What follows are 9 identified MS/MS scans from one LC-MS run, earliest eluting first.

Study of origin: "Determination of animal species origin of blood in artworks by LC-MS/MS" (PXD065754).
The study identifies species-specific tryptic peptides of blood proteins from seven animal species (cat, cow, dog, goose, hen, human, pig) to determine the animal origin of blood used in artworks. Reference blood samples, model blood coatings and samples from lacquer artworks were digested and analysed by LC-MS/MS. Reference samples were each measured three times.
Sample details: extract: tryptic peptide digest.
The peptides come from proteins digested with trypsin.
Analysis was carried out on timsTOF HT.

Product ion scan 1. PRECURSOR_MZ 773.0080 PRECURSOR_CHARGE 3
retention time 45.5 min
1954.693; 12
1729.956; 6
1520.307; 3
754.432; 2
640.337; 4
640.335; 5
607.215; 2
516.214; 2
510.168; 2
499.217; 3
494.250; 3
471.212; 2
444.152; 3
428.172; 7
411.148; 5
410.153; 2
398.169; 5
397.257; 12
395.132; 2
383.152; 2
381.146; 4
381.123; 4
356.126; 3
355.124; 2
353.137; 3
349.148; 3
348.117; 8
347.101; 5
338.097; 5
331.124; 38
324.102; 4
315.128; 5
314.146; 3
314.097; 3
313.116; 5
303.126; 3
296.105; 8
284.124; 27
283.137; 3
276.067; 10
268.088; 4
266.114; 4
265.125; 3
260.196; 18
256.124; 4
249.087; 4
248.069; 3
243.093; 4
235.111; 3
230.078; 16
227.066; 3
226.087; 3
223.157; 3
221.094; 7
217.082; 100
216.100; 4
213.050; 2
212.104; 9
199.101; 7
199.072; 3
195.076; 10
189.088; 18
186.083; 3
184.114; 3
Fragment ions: y2 +IK at 260.196, y3 +H at 397.257, y5 +NE at 640.337, b2 +TD at 217.082, b3 +N at 331.124, b4 +P at 428.172, b5 +A at 499.217, b2-H2O at 199.072, b3-H2O at 313.116, b3-NH3 at 314.097, b4-NH3 at 411.148, a2 at 189.088, a3 at 303.126, int. NP at 212.104, int. DN at 230.078, int. NPA at 283.137, int. PAD at 284.124, int. C(+57.02)Y-CO at 296.105, int. NAQ at 314.146, int. AQD at 315.128, int. C(+57.02)Y at 324.102, int. ADC(+57.02) at 347.101, int. YAN at 349.148, int. DNPA at 398.169, int. PADC(+57.02) at 444.152, int. PADC(+57.02)Y at 607.215
Peptide: TDNPADC(+57.02)YANAQDQLNEHIK
Match probability: 0.90
Also possible: n/a

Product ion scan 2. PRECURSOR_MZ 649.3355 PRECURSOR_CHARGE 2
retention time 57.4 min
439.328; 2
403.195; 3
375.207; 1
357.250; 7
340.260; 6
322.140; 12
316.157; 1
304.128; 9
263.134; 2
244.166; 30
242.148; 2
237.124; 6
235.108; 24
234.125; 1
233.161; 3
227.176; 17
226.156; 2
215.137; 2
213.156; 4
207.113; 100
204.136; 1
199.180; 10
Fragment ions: y2 +PK at 244.166, y3 +L at 357.250, b2 +SF at 235.108, b3 +S at 322.140, y2-H2O at 226.156, b3-H2O at 304.128, b4-H2O at 403.195, a2 at 207.113
Peptide: SFSVEEYVLPK
Match probability: 0.90
Also possible: n/a

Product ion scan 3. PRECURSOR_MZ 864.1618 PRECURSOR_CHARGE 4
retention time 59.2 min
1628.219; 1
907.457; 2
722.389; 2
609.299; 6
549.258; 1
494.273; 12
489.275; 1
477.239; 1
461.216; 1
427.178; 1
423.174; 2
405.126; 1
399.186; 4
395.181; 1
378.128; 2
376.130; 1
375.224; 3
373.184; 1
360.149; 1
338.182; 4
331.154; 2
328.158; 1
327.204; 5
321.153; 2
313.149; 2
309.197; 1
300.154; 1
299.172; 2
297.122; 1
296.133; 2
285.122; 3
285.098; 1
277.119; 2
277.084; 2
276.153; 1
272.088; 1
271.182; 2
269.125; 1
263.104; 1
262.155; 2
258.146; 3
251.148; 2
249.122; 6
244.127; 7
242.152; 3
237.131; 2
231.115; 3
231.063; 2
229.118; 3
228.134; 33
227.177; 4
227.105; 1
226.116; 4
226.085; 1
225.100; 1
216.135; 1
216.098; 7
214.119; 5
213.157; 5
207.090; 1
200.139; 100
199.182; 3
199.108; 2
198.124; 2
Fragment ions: y2 +YR at 338.182, y4 +GV at 494.273, y5 +D at 609.299, y6 +L at 722.389, y9 +GGA at 907.457, b2 +NI at 228.134, b3 +V at 327.204, b10 2+ at 549.258, y2-NH3 at 321.153, y4-NH3 at 477.239, b3-H2O at 309.197, a2 at 200.139, int. KS-H2O at 198.124, int. HS-H2O at 207.090, int. VN at 214.119, int. KS at 216.135, int. HS at 225.100, int. VE at 229.118, int. DD at 231.063, int. LQ at 242.152, int. DK at 244.127, int. EF-CO at 249.122, int. FD at 263.104, int. EF at 277.119, int. LQG at 299.172, int. ALD at 300.154, int. FDD at 378.128, int. DDSS at 405.126, int. NNGH at 423.174
Peptide: NIVNNGHSFNVEFDDSSDKSVLQGGALDGVYR
Match probability: 0.90
Also possible: n/a

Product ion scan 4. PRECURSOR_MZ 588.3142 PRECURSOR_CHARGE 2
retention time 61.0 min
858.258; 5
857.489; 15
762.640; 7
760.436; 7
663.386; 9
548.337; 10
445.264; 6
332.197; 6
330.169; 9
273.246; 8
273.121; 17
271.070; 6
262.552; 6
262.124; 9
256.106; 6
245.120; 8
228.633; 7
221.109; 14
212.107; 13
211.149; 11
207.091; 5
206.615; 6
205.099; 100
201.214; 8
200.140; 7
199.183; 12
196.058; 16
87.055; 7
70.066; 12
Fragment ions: y5 at 663.386, y5 2+ at 332.197, y6 +P at 760.436, y7 +P at 857.489, b2 +GF at 205.099, Imm-P at 70.066, Imm-N at 87.055
Peptide: GFNPPDLFIR
Match probability: 0.90
Also possible: n/a

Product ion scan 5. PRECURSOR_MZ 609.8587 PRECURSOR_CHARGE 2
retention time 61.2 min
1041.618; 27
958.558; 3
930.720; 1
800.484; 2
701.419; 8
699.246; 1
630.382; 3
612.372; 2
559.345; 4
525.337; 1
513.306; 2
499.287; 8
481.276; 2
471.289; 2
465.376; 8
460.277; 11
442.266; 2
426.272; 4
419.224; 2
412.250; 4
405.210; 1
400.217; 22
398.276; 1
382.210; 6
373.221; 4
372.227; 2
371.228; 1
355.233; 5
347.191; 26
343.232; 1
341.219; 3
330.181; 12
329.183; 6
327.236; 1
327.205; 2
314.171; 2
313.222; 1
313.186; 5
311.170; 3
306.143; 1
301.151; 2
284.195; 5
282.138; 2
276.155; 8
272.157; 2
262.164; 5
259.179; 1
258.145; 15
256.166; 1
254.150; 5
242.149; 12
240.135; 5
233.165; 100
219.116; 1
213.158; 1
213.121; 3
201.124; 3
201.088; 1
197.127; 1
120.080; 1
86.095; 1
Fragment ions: y2 +EK at 276.155, y3 +A at 347.191, y4 +L at 460.277, y5 +V at 559.345, y6 +A at 630.382, y7 +A at 701.419, y8 +V at 800.484, y10 +SA at 958.558, b4 at 419.224, y2-H2O at 258.145, y3-H2O at 329.183, y4-H2O at 442.266, y6-H2O at 612.372, b3-H2O at 330.181, a2 at 233.165, int. AE at 201.088, int. LS at 201.124, int. VL at 213.158, int. AVA at 242.149, int. AVL at 284.195, int. AVAA at 313.186, int. LAE at 314.171, int. VAAV at 341.219, int. AAVL at 355.233, int. LSAV at 371.228, Imm-L/I at 86.095, Imm-F at 120.080
Peptide: FLSAVAAVLAEK
Match probability: 0.99
Also possible: n/a

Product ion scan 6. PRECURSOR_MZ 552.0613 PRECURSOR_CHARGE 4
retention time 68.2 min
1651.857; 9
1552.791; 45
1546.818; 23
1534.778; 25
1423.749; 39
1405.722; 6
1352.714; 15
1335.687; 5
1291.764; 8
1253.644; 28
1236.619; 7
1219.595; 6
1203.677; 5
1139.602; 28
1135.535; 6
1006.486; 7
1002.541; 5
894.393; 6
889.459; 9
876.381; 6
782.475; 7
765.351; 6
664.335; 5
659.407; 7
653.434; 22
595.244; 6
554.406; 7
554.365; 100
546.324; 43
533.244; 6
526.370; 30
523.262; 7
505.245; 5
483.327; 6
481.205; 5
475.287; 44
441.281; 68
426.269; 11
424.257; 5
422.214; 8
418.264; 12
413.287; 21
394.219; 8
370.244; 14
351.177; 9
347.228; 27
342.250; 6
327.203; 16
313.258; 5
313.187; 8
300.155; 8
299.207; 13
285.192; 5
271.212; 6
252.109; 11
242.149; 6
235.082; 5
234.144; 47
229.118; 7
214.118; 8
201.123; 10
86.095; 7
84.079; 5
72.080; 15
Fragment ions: y2 +SK at 234.144, y3 +L at 347.228, y4 +A at 418.264, y5 +G at 475.287, y6 +A at 546.324, y7 +I at 659.407, y9 +DD at 889.459, y10 +I at 1002.541, y11 +H at 1139.602, y12 +N at 1253.644, y13 +V at 1352.714, y14 +A at 1423.749, y15 +E at 1552.791, y16 +V at 1651.857, b3 +KVA at 299.207, b4 +A at 370.244, b5 +A at 441.281, b6 +L at 554.365, b7 +V at 653.434, b8 +E at 782.475, b12 at 1203.677, b15 +IDD at 1546.818, y4-NH3 2+ at 201.123, y12-NH3 at 1236.619, y13-NH3 at 1335.687, y15-H2O at 1534.778, b5-NH3 at 424.257, a3 at 271.212, a4 at 342.250, a5 at 413.287, a6 at 526.370, int. VN at 214.118, int. VE at 229.118, int. VAA at 242.149, int. NH at 252.109, int. VEA at 300.155, int. VAAA at 313.187, int. AAAL at 327.203, int. VNH at 351.177, int. AVNH at 422.214, int. HIDD at 481.205, Imm-V at 72.080, Imm-K-NH3 at 84.079, Imm-L/I at 86.095
Peptide: KVAAALVEAVNHIDDIAGALSK
Match probability: 0.99
Also possible: n/a

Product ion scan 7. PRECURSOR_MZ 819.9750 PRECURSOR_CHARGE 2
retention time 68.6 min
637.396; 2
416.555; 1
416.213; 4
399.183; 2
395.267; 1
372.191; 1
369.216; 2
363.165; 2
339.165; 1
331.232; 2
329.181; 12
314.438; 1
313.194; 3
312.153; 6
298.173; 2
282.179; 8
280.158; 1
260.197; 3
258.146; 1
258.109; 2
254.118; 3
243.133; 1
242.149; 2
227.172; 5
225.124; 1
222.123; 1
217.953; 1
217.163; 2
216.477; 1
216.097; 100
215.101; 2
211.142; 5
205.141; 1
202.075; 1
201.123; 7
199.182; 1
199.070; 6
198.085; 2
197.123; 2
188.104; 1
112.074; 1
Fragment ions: y2 +LK at 260.197, y3 +A at 331.232, b2 +SQ at 216.097, b3 +L at 329.181, b4 +S at 416.213, b2-H2O at 198.085, b2-NH3 at 199.070, b3-NH3 at 312.153, b4-NH3 at 399.183, a2 at 188.104, int. LS at 201.123, int. PL at 211.142, int. LE-H2O at 225.124, int. QL at 242.149, int. LE at 243.133, int. PLA at 282.179, int. LSP at 298.173, int. PLAL at 395.267
Peptide: SQLSPLALELQQALK
Match probability: 0.90
Also possible: n/a

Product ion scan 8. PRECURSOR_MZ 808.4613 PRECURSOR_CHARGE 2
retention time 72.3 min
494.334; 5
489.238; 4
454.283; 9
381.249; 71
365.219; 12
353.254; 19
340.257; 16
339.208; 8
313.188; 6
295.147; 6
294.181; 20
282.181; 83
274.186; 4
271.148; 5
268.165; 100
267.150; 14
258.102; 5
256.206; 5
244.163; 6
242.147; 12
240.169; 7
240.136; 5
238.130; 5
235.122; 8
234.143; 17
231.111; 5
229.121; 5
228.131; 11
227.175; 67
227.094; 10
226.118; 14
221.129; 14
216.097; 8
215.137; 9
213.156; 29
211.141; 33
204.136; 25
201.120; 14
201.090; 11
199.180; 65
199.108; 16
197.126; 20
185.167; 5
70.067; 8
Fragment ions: y2 +FK at 294.181, y3 +A at 365.219, b3 +IPA at 282.181, b4 +V at 381.249, b5 +L at 494.334, a4 at 353.254, int. PAV at 268.165, int. LQA at 313.188, Imm-P at 70.067
Peptide: IPAVLSGFPQLQAFK
Match probability: 0.90
Also possible: n/a

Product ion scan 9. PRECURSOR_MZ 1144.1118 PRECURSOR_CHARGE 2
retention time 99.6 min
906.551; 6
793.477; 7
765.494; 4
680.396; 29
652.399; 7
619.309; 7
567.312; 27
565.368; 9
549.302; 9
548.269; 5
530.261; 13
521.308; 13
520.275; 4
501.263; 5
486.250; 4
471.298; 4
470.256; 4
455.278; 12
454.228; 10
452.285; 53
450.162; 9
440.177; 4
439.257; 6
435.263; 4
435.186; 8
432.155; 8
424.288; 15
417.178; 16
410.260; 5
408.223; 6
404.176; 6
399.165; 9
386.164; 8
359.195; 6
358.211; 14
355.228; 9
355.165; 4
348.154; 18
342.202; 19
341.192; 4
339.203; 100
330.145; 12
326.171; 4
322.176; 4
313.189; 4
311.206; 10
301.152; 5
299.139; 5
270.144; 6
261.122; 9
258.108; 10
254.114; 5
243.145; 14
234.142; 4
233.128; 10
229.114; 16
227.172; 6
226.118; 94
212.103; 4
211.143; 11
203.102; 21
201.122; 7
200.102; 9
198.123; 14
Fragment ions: y2 +SP at 203.102, b3 +LDL at 342.202, b4 +P at 439.257, b5 +Q at 567.312, b6 +L at 680.396, b7 +L at 793.477, b5-H2O at 549.302, a2 at 201.122, a6 at 652.399
Peptide: LDLPQLLPLFPYSSIAQTSSP
Match probability: 0.90
Also possible: n/a